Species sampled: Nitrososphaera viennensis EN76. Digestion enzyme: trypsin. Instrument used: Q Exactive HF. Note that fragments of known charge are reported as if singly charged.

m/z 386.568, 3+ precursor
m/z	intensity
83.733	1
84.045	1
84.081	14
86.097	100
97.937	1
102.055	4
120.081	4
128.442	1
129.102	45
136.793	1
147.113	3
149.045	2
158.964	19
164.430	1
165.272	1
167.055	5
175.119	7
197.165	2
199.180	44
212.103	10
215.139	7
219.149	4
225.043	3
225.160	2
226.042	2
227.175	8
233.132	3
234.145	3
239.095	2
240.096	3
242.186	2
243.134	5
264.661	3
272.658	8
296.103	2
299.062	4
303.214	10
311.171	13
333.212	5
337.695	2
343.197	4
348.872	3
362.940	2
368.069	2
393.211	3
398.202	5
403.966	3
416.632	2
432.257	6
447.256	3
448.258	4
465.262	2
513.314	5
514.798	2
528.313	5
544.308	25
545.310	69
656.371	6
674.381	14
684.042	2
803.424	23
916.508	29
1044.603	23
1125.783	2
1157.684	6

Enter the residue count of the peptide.
Peptide length = 9 residues.

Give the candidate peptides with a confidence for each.
1. LKLEELEKR - 0.99

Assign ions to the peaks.
84.045 is E-H2O immonium, 84.081 is K-NH3 immonium, 86.097 is L/I immonium, 102.055 is E immonium, 175.119 is y1, 225.160 is b2-NH3, 234.145 is b4-NH3++, 242.186 is b2, 264.661 is y4-NH3++, 303.214 is y2, 337.695 is y5++, 348.872 is y8+++, 393.211 is y6-H2O++, 432.257 is y3, 528.313 is y4-NH3, 656.371 is y5-H2O, 674.381 is y5, 803.424 is y6, 916.508 is y7, 1044.603 is y8, 1157.684 is prec